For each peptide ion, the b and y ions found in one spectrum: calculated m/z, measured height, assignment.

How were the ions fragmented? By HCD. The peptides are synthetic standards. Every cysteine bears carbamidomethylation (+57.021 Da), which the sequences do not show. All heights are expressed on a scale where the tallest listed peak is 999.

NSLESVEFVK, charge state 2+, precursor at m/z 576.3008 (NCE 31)
[147.113, 162] [y(1)+]
[202.082, 460] [b(2)+]
[246.181, 119] [y(2)+]
[315.166, 291] [b(3)+]
[393.250, 228] [y(3)+]
[444.209, 35] [b(4)+]
[475.763, 12] [y(8)++]
[522.292, 190] [y(4)+]
[621.361, 136] [y(5)+]
[708.393, 679] [y(6)+]
[759.352, 9] [b(7)+]
[837.435, 999] [y(7)+]
[950.519, 515] [y(8)+]
[1037.551, 91] [y(9)+]

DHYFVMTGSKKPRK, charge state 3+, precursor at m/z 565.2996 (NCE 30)
[147.113, 159] [y(1)+]
[253.093, 799] [b(2)+]
[264.684, 19] [y(4)++]
[328.732, 20] [y(5)++]
[372.248, 35] [y(6)++]
[400.267, 143] [y(3)+]
[400.759, 43] [y(7)++]
[416.156, 220] [b(3)+]
[451.283, 89] [y(8)++]
[516.803, 106] [y(9)++]
[528.362, 116] [y(4)+]
[563.225, 71] [b(4)+]
[566.337, 190] [y(10)++]
[639.871, 511] [y(11)++]
[656.457, 44] [y(5)+]
[662.293, 86] [b(5)+]
[721.403, 999] [y(12)++]
[743.489, 30] [y(6)+]
[774.393, 42] [b(13)++]
[800.510, 65] [y(7)+]
[901.558, 57] [y(8)+]
[1032.598, 52] [y(9)+]
[1131.667, 20] [y(10)+]

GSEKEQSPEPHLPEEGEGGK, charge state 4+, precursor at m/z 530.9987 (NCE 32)
[131.081, 31] [y(3)++]
[145.061, 177] [b(2)+]
[147.113, 203] [y(1)+]
[204.134, 65] [y(2)+]
[261.156, 176] [y(3)+]
[274.103, 42] [b(3)+]
[330.153, 65] [b(6)++]
[373.669, 54] [b(7)++]
[401.682, 447] [y(8)++]
[447.220, 194] [y(5)+]
[458.225, 94] [y(9)++]
[459.221, 314] [y(13)+++]
[526.754, 203] [y(10)++]
[530.918, 184] [y(15)+++]
[575.280, 966] [y(11)++]
[603.773, 82] [b(11)++]
[639.802, 51] [y(12)++]
[659.299, 201] [b(6)+]
[660.315, 211] [b(12)++]
[688.328, 566] [y(13)++]
[705.305, 73] [y(7)+]
[731.844, 174] [y(14)++]
[746.332, 135] [b(7)+]
[802.358, 999] [y(8)+]
[860.395, 93] [y(16)++]
[915.442, 302] [y(9)+]
[1149.553, 122] [y(11)+]

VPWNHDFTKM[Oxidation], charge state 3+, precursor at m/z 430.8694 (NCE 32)
[166.053, 999] [y(1)+]
[197.128, 76] [b(2)+]
[294.148, 337] [y(2)+]
[395.196, 267] [y(3)+]
[397.679, 247] [y(6)++]
[454.700, 219] [y(7)++]
[542.264, 259] [y(4)+]
[547.740, 385] [y(8)++]
[596.266, 197] [y(9)++]
[657.291, 224] [y(5)+]
[794.350, 213] [y(6)+]
[908.393, 152] [y(7)+]
[1094.472, 33] [y(8)+]